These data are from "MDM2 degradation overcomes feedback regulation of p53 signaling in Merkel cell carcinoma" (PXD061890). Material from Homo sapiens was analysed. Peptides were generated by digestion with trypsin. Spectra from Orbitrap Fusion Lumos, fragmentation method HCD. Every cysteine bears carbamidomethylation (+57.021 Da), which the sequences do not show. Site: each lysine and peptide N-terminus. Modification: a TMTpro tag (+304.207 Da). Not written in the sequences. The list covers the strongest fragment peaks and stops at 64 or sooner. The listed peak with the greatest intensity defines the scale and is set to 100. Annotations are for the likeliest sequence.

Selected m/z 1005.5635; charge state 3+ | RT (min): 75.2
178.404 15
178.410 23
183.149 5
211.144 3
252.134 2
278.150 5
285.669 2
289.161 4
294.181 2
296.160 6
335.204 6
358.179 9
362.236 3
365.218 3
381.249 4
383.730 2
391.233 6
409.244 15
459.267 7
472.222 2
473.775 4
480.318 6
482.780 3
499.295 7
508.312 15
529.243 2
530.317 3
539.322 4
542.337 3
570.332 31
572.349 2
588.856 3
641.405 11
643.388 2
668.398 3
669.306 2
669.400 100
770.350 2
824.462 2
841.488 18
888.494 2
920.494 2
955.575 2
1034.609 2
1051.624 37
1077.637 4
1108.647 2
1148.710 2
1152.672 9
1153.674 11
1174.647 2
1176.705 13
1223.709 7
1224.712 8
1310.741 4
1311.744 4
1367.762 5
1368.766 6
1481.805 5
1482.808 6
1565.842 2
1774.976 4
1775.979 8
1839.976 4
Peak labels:
mz,ion
289.16,y3
459.27,y5
572.35,y6
643.39,y7
841.49,y9
1051.62,y11
1152.67,y12
1223.71,y13
1310.74,y14
1367.76,y15
1481.81,y16
362.24,b1
499.30,b2
570.33,b3
285.67,b3 2+
669.40,b4
335.20,b4 2+
383.73,b5 2+
482.78,b7 2+
1077.64,b8
539.32,b8 2+
1176.71,b9
588.86,b9 2+
824.46,b13 2+
1774.98,y19-CH4SO
473.78,b7-H2O 2+
530.32,b8-H2O 2+
542.34,a3
641.41,a4
1148.71,a9
183.15,internal PL-CO
211.14,internal PL
278.15,internal PPT-H2O
294.18,internal VPP
296.16,internal PPT
358.18,internal PLM[Oxidation]
365.22,internal AVPP
409.24,internal PPTL
472.22,internal PLM[Oxidation]N
508.31,internal PPTLV
529.24,internal PLM[Oxidation]NG
1153.67,y12 iso1
1224.71,y13 iso1
1311.74,y14 iso1
1368.77,y15 iso1
1482.81,y16 iso1
1775.98,y19-CH4SO iso1
Leading candidate: GHAVPPTLVPLM[Oxidation]NGSATPLPTALGLGGR
Probability: 99%
Close rivals: n/a
Formula: C128[13C]7H225N35[15N]2O38S | Precursor error: -0.7 ppm | Share of listed intensity explained: 84% | Precursor neutral mass: 3013.669 Da